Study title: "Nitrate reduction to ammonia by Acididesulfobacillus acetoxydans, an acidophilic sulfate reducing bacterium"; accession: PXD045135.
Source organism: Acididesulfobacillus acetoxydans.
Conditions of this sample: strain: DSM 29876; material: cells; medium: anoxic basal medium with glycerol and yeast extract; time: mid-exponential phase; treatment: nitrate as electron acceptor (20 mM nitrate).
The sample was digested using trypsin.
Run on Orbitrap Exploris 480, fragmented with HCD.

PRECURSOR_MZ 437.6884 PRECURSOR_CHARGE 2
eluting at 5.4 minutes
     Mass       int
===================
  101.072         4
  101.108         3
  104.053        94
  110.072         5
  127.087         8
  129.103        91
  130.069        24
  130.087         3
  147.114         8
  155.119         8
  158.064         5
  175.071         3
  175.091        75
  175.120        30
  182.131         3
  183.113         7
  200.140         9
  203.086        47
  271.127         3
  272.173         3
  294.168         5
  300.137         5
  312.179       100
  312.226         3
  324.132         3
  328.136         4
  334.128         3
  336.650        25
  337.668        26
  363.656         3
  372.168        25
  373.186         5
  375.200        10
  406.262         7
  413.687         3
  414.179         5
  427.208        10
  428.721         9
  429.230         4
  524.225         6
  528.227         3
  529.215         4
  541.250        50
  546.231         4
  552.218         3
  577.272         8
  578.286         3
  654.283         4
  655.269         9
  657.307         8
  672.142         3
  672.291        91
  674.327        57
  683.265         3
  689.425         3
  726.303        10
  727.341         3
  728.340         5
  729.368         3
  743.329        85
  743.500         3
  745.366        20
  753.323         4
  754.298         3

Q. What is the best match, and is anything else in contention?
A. {"MAMNDHR": 0.99}

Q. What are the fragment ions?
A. Imm-M = 104.053; Imm-H = 110.072; a2 = 175.091; y1 = 175.120; b2 = 203.086; y4++ = 271.127; y2-H2O = 294.168; y2 = 312.179; y5-NH3++ = 328.136; b3 = 334.128; y5++ = 336.650; y6-NH3++ = 363.656; y6++ = 372.168; y3 = 427.208; y4-NH3 = 524.225; y4 = 541.250; y5-H2O = 654.283; y5-NH3 = 655.269; y5 = 672.291; y6-NH3 = 726.303; y6 = 743.329